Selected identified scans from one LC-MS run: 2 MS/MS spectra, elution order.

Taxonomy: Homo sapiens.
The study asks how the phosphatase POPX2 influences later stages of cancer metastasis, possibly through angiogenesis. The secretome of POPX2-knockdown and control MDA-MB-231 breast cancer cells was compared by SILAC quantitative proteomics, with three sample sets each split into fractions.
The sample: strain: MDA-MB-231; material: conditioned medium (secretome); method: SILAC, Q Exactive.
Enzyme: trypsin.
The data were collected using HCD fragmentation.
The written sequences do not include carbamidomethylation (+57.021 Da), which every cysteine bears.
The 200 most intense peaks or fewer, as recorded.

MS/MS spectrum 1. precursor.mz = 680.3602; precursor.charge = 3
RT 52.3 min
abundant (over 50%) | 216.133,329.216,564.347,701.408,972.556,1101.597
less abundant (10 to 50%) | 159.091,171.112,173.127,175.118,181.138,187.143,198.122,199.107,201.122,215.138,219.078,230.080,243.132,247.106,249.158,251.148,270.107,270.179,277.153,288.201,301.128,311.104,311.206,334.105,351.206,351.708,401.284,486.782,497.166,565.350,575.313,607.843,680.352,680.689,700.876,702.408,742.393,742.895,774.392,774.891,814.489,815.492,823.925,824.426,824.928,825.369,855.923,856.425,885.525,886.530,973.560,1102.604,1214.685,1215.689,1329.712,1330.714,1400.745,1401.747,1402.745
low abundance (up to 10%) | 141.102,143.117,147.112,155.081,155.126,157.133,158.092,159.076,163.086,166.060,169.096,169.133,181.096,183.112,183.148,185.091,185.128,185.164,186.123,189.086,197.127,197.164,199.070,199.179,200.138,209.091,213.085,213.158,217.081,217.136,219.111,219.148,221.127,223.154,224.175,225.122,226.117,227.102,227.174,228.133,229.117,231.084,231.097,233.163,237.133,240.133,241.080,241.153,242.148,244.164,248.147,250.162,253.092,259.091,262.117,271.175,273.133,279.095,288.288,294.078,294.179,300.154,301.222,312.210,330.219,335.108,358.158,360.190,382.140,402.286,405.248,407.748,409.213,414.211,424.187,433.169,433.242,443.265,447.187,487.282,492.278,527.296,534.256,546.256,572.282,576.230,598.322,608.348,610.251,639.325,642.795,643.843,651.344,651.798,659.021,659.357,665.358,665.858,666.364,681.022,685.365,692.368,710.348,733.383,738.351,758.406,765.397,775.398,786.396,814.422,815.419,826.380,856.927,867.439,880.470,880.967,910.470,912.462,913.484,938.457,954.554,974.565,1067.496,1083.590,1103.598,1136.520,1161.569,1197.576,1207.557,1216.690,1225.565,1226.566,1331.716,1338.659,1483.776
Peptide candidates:
* SKIYM[Oxidation]ADLESALHYILR: 0.99
Mods: oxidation on M5; Chemical formula: C92H147N23O27S; Precursor mass error: +1.5 ppm; Source protein: Sulfhydryl oxidase 1 (QSOX1, O00391); Observed mass: 2038.059 Da
Fragment annotation: 216.133 b2, 701.408 y5, 564.347 y4, 972.556 y8, 1101.597 y9, 329.216 b3, 175.118 y1, 973.560 y8 iso1, 814.489 y6, 351.206 y5^2+, 1400.745 y12, 702.408 y5 iso1, 885.525 y7, 1329.712 y11, 1214.685 y10, 311.206 b3-H2O, 401.284 y3, 311.104 int YM[Oxidation], 249.158 int IY-CO, 1102.604 y9 iso1, 1401.747 y12 iso1, 824.426 y14-CH4SO^2+ iso1, 565.350 y4 iso1, 700.876 y12^2+, 198.122 b2-H2O, 742.895 y13-CH4SO^2+ iso1, 1215.689 y10 iso1, 742.393 y13-CH4SO^2+, 334.105 int M[Oxidation]AD, 351.708 y5^2+ iso1, 815.492 y6 iso1, 288.201 y2, 215.138 int LE-CO, 486.782 y8^2+, 774.392 y13^2+, 680.352 precursor^3+, 201.122 int DL-CO, 219.078 int M[Oxidation]A, 607.843 y10^2+, 825.369 b7, 823.925 y14-CH4SO^2+, 497.166 int YM[Oxidation]AD, 1330.714 y11 iso1, 277.153 int IY, 575.313 b5-CH4SO, 301.128 int HY, 824.928 y14-CH4SO^2+ iso2, 199.107 b2-NH3, 855.923 y14^2+, 856.425 y14^2+ iso1, 680.689 precursor^3+ iso1, 243.132 int LE, 774.891 y13^2+ iso1, 251.148 int LH, 886.530 y7 iso1, 1402.745 y12 iso2, 1225.565 b11, 880.967 y15-CH4SO^2+ iso1, 330.219 b3 iso1, 880.470 y15-CH4SO^2+, 665.358 y11^2+, 199.179 int IL-CO, 487.282 y8^2+ iso1, 681.022 precursor^3+ iso2, 447.187 int M[Oxidation]ADL, 1083.590 y9-H2O, 382.140 int YM[Oxidation]A, 424.187 int IYM[Oxidation], 217.136 b2 iso1, 229.117 int DL, 199.070 int ES-H2O, 443.265 y7^2+, 414.211 int LHY, 1103.598 y9 iso2, 158.092 y1-NH3, 1338.659 b12, 157.133 int AL-CO, 492.278 b4, 1216.690 y10 iso2, 407.748 y6^2+, 608.348 y10^2+ iso1, 856.927 y14^2+ iso2, 271.175 y2-NH3, 273.133 int HY-CO, 1067.496 b9, 974.565 y8 iso2, 651.344 y16^3+, 665.858 y11^2+ iso1, 659.357 precursor-CH4SO^3+ iso1, 938.457 b8, 189.086 int ES-CO, 659.021 precursor-CH4SO^3+, 527.296 int LHYI, 1331.716 y11 iso2, 405.248 int KIY, 223.154 int LH-CO, 826.380 b7 iso1, 227.174 int IL, 300.154 int ADL, 666.364 y11^2+ iso2, 692.368 y12-NH3^2+, 1226.566 b11 iso1, 217.081 int ES, 912.462 y15^2+, 534.256 b9^2+, 1207.557 b11-H2O, 301.222 a3, 402.286 y3 iso1, 358.158 int DLE, 775.398 y13^2+ iso2, 1483.776 y13-CH4SO, 312.210 b3-H2O iso1, 225.122 int LE-H2O, 335.108 int M[Oxidation]AD iso1, 159.076 int SA, 1136.520 b10-H2O, 910.470 a8, 185.128 int AL, 954.554 y8-H2O, 1197.576 a11, 250.162 int IY-CO iso1, 1161.569 b11-CH4SO, 710.348 b6

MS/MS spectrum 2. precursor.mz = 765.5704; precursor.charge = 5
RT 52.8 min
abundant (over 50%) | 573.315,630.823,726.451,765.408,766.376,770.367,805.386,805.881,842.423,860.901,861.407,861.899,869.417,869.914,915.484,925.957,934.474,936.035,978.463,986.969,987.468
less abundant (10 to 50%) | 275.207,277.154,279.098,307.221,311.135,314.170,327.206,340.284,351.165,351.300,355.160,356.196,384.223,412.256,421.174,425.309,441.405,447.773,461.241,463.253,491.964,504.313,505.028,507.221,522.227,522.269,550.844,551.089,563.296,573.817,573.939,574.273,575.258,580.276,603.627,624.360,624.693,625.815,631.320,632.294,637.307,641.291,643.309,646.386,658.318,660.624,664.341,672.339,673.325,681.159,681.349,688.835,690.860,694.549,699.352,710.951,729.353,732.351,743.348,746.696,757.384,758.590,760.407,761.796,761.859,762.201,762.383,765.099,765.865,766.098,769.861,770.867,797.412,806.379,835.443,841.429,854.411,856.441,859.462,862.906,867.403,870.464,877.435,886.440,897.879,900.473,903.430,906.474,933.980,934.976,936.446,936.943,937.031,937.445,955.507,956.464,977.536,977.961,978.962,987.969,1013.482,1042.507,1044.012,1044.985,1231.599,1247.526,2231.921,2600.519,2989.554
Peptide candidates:
* SKEKLDCELQKDYSFTIQAYDCGKGPDGTNVKK via the M+1 peak: 0.90
Mods: only the fixed ones; Chemical formula: C164H260N44O57S2; Source protein: Calsyntenin-1 (CLSTN1, O94985); Observed mass: 3822.816 Da (M+1 peak)
Fragment annotation: 805.881 y15^2+ iso1, 805.386 y15^2+, 869.914 y16^2+ iso1, 986.969 b16^2+, 978.463 b16-NH3^2+, 860.901 y16-NH3^2+, 987.468 b16^2+ iso1, 915.484 y9, 770.367 y14^2+ iso1, 861.407 y16-NH3^2+ iso1, 869.417 y16^2+, 630.823 y12^2+, 925.957 y17^2+, 937.445 b15^2+ iso2, 977.961 b16-H2O^2+, 987.969 b16^2+ iso2, 769.861 y14^2+, 806.379 y15^2+ iso2, 658.318 b16^3+, 936.446 b15^2+, 936.943 b15^2+ iso1, 646.386 y6, 275.207 y2, 1231.599 b10, 770.867 y14^2+ iso2, 729.353 y20^3+, 762.383 b19^3+, 956.464 precursor^4+, 978.962 b16-NH3^2+ iso1, 631.320 y12^2+ iso1